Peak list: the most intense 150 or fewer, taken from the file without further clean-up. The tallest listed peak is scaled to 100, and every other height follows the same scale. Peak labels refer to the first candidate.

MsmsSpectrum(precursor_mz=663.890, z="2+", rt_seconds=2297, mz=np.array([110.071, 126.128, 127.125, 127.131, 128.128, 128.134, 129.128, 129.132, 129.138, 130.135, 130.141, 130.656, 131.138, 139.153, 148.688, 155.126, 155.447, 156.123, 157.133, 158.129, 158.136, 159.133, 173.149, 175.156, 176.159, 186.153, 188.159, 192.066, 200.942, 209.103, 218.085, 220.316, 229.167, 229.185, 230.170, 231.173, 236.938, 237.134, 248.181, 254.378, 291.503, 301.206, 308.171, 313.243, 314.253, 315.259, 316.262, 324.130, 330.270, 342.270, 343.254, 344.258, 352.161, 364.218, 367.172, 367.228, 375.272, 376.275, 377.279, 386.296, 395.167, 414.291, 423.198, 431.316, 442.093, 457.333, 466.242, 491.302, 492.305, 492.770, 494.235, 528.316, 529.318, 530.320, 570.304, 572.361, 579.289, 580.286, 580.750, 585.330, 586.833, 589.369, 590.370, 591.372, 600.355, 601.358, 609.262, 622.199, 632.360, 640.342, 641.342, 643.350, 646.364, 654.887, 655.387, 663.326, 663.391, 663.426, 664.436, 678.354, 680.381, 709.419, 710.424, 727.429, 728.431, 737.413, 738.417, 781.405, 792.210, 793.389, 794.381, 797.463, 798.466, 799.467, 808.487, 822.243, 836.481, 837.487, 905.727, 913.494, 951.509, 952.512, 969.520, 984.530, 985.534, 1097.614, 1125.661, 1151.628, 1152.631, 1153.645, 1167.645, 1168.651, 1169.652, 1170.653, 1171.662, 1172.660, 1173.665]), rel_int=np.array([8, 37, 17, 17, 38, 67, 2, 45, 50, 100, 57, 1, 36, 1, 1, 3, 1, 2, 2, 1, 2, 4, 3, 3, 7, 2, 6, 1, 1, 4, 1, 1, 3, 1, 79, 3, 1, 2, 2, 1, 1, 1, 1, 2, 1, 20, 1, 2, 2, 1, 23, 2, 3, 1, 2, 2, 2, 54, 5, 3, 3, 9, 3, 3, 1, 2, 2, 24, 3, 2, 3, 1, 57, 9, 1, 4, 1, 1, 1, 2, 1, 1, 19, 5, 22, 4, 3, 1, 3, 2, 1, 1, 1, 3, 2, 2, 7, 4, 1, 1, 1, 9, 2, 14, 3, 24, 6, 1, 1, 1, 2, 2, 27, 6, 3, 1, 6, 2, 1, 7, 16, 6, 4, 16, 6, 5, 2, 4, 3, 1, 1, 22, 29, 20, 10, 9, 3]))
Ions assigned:
376.275: y1 +K(+229.16)
491.302: y2 +D
590.370: y3 +V
727.429: y4 +H
364.218: y4^2+
798.466: y5 +A
913.494: y6 +D
984.530: y7 +A
492.770: y7^2+
343.254: b1 +(+229.16)-I
414.291: b2 +A
529.318: b3 +D
600.355: b4 +A
737.413: b5 +H
836.481: b6 +V
951.509: b7 +D
572.361: y3-18
709.419: y4-18
315.259: a1
386.296: a2
808.487: a6
654.887: p-18^2+
209.103: int(AH)
237.134: int(HV)
308.171: int(AHV)
324.130: int(DAH)
352.161: int(HVD)
395.167: int(ADAH)
423.198: int(DAHV)
110.071: imm H
230.170: cleaved tag
126.128: tag reporter
127.125: tag reporter
127.131: tag reporter
128.128: tag reporter
128.134: tag reporter
129.128: tag reporter
129.132: tag reporter
129.138: tag reporter
130.135: tag reporter
130.141: tag reporter
131.138: tag reporter
231.173: cleaved tag M+1
316.262: a1 M+1
344.258: b1 M+1
377.279: y1 M+1
492.305: y2 M+1
530.320: b3 M+1
591.372: y3 M+1
601.358: b4 M+1
655.387: p-18^2+ M+1
710.424: y4-18 M+1
728.431: y4 M+1
738.417: b5 M+1
799.467: y5 M+1
837.487: b6 M+1
952.512: b7 M+1
985.534: y7 M+1
Proposed peptides:
* (+229.16)-IADAHVDK(+229.16) (99%)
Calculated monoisotopic mass: 1325.7709 Da; From protein: Histidine-rich glycoprotein (hrg, A0A915VF08); Location: 56-63; Species: Equus caballus; Residues whose order the peaks leave open: none

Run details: Organism(s): Equus caballus. The study asks which molecular changes drive myofibrillar myopathy (MFM) in Warmblood horses. Gluteus medius biopsies from 5 MFM and 4 control Warmblood horses were profiled by TMT10 quantitative proteomics alongside a separate mRNA-seq dataset. Sample conditions: strain: Warmblood; material: gluteus medius muscle; mixed groups: myofibrillar myopathy and control horses in one TMT10 set; extract: RIPA buffer protein extract, tryptic peptides. Digestion of the proteins employed trypsin. The instrument used was Q Exactive HF.